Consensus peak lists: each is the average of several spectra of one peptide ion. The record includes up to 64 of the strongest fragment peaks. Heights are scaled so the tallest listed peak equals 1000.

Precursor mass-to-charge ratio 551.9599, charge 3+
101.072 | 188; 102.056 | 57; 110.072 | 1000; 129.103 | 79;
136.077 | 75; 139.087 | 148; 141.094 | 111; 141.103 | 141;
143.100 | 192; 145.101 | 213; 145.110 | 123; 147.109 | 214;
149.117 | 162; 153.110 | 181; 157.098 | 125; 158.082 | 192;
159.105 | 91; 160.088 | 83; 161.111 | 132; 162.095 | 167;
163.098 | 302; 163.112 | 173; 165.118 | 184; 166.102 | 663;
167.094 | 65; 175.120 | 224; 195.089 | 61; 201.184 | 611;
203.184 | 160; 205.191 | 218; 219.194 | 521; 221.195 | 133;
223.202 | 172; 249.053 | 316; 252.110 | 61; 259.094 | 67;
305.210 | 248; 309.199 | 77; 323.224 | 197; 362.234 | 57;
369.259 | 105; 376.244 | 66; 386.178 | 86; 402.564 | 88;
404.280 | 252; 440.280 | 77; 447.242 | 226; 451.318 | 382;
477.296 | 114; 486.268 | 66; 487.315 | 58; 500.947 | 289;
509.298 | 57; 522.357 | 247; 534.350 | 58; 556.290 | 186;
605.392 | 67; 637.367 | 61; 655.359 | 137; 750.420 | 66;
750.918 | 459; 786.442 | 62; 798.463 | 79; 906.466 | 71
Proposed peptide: [+304.2054]-VTQN[+0.9840]GGHVYFAR (0.90)
Elemental formula: C67[13C]7H112N21[15N]O21
Protein: Uncharacterized electron transport protein YkgF (ykgF, P77536)
Protein positions: 77-88
Species: Escherichia coli
Order taken from the database: T2-N4, G5-H7, Y9-A11
Peaks accounted for:
101.072  imm(Q)
110.072  imm(H)
136.077  imm(Y)
175.120  y1
305.210  whole tag
404.280  b1
487.315  b2-H2O
556.290  y4
605.392  a3
655.359  y5
906.466  y8

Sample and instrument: Sampled organism(s): Escherichia coli. The method of fragmentation was HCD.